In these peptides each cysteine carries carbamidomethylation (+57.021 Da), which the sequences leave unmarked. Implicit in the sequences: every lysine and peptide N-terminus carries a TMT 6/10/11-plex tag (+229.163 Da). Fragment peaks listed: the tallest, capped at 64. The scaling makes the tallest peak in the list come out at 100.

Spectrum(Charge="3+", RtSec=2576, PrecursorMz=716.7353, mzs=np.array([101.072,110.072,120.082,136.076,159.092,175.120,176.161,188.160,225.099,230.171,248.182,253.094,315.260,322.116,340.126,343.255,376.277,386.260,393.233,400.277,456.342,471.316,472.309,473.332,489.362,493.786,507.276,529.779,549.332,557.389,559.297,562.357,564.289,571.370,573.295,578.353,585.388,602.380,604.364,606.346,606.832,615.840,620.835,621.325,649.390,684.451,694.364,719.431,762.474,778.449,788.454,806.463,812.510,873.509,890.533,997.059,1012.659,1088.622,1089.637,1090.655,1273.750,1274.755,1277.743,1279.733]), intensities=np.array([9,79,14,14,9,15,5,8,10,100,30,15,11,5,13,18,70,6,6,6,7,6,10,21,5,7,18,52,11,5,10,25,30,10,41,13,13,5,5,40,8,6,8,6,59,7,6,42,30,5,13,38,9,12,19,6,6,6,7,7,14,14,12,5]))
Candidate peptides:
1) YNVISHDSIQISWK (firm, 99%)
Monoisotopic mass: 2147.1781 Da
Mass error: +2.8 ppm
Share of listed intensity explained: 70%
Backbone bonds with an ion: 12 of 13
Species: Homo sapiens
Order taken from the database: H6-D7
Ions assigned: whole tag 230.17; immonium H 110.07; y1 376.28; y3 649.39; b7++ 529.78; b4 719.43; b8++ 573.30; b3 606.35; b5 806.46; b8-H2O++ 564.29; y4 762.47; y2 562.36; y5 890.53; b2 507.28; int. HD 253.09; immonium Y 136.08; a3 578.35; b5-H2O 788.45; int. SHD 340.13; y5-NH3 873.51; int. SH 225.10; immonium W 159.09; immonium Q 101.07; b9-H2O++ 620.84; y7 1090.66; b9-NH3++ 621.33; b1 393.23; int. SHD-H2O 322.12

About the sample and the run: Organism(s): Homo sapiens. Synovial tissue lysed in SDT buffer (SDS, Tris, DTT), trypsin digestion, TMT labelling, high pH reversed-phase fractionation into fractions, LC-MS/MS on Q Exactive. Recorded for this sample: run type: fraction series; material: synovial tissue; mixed groups: rheumatoid arthritis pools and osteoarthritis pools; extract: high pH reversed-phase peptide fraction. enzyme=trypsin. Instrument used: Q Exactive. Fragmentation used: HCD.